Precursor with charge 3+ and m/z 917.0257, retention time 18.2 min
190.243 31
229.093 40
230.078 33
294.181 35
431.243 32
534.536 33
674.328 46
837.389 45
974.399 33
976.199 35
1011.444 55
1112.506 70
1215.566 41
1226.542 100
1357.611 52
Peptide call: EDTNNNNC(cam)SDNNMNTSSYNEHFK, 90%
Calculated mass: 2748.0412 Da | Share of listed intensity explained: 72% | Bond coverage: 8 of 22
Assigned peaks:
1226.542  y10
1112.506  y9
1011.444  y8
674.328  y5
837.389  y6
229.093  internal NN
294.181  y2
974.399  y16++
230.078  internal DN
431.243  y3

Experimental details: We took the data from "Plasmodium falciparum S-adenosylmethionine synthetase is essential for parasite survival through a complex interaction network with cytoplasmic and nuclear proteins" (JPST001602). Sample conditions: organism: Plasmodium falciparum; strain: NF54; extract: streptavidin pull-down of biotinylated proteins; method: nanoLC-MS/MS Orbitrap Exploris 480 DDA positive mode. Cleavage enzyme: trypsin. The technique used to fragment the peptides was HCD.